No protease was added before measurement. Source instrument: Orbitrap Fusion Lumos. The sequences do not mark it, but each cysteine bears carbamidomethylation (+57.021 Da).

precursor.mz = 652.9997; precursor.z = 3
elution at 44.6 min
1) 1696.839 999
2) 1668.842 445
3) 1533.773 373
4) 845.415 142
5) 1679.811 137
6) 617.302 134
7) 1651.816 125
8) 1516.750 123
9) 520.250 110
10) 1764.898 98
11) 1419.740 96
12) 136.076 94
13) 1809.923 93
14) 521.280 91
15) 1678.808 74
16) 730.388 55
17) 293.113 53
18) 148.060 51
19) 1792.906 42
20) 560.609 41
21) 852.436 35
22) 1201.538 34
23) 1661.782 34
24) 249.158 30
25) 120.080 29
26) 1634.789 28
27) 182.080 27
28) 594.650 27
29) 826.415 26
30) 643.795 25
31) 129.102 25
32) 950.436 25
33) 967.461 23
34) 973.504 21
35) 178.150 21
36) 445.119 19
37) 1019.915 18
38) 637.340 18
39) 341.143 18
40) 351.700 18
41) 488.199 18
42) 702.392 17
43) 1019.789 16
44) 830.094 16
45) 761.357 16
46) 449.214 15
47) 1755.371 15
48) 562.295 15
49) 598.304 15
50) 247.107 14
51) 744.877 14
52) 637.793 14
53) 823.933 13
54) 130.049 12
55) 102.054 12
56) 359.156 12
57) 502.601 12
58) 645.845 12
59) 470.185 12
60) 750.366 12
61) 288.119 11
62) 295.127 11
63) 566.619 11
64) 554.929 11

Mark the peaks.
y1+ +E at 148.060, b3+ +YRE at 449.214, b4+ +A at 520.250, b5+ +P at 617.302, b6+ +I at 730.388, b7+ +D at 845.415, b8+ +K at 973.504, b12+ at 1419.740, b13+ +N at 1533.773, b14+ +Y at 1696.839, b15+ +I at 1809.923, y1-H2O+ at 130.049, b13-NH3+ at 1516.750, b14-NH3+ at 1679.811, b15-NH3+ at 1792.906, a6+ at 702.392, a14+ at 1668.842, immonium E at 102.054, immonium F at 120.080, immonium Y at 136.076

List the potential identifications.
YREAPIDKKGNFNYIE - 98%